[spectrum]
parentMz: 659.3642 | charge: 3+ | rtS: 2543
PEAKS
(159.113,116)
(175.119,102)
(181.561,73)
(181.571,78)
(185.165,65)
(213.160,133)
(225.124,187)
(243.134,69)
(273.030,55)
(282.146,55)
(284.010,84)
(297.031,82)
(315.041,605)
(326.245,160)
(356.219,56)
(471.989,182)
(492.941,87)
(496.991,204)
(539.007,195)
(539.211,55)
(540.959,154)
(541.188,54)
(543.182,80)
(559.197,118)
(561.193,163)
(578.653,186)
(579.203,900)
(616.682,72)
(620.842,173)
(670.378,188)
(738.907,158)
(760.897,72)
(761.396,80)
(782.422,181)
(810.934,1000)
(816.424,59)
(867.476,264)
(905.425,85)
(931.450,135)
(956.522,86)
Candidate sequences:
1. [Acetyl]-SIIGSHVQRPPSQTTLGR - 85%
Share of listed intensity explained: 43%; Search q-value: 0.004; From protein: Protein SBE22 (SBE22, P38814); Position in protein: 34-51; Species: Saccharomyces cerevisiae; Precursor neutral mass: 1975.071 Da; Order taken from the database: S1-I2, Q8-R9, P10-T15, L16-G17
Fragment matches: 175.119 y1+; 225.124 b2-H2O+; 243.134 b2+; 282.146 int. PPS; 356.219 b3+; 540.959 y15+++; 578.653 y16+++; 620.842 y11++; 670.378 y12++; 738.907 y13++; 782.422 y14++; 810.934 y15++; 816.424 b15++; 867.476 y16++; 956.522 y9+

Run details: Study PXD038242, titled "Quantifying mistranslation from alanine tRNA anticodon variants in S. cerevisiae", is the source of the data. Derived from Saccharomyces cerevisiae. Conditions of this sample: material: cells; medium: medium lacking leucine and uracil. enzyme=trypsin. Instrument: Orbitrap Eclipse (fragmentation by HCD).